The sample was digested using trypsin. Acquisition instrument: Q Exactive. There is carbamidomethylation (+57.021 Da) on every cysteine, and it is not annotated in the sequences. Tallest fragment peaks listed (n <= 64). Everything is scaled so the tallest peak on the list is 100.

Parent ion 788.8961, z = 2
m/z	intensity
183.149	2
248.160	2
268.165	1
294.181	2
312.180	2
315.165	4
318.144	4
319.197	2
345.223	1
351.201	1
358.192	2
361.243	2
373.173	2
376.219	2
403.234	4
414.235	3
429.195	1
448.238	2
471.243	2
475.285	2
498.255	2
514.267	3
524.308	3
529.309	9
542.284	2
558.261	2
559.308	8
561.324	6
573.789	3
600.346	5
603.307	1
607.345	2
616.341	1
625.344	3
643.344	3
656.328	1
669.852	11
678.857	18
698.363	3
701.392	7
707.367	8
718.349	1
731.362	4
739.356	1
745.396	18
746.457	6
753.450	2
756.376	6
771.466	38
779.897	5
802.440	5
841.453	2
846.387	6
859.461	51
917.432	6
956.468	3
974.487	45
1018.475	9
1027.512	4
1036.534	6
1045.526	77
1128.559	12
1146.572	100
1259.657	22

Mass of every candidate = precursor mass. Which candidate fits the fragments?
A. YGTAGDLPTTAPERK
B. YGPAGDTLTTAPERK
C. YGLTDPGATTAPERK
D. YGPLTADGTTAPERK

D fits best.

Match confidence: highly likely
Peak assignments: 1146.572 is y11 | 1045.526 is y10 | 859.461 is y8 | 974.487 is y9 | 1259.657 is y12 | 678.857 is y13++ | 1128.559 is y11-H2O | 669.852 is y13-H2O++ | 529.309 is y4 | 707.367 is y14++ | 701.392 is y6 | 779.897 is parent-H2O++ | 802.440 is y7 | 600.346 is y5 | 1027.512 is y10-H2O | 318.144 is b3 | 514.267 is b5-H2O | 573.789 is y11++ | 698.363 is y14-H2O++ | 498.255 is PLTAD internal | 841.453 is y8-H2O | 603.307 is b6 | 268.165 is GPL internal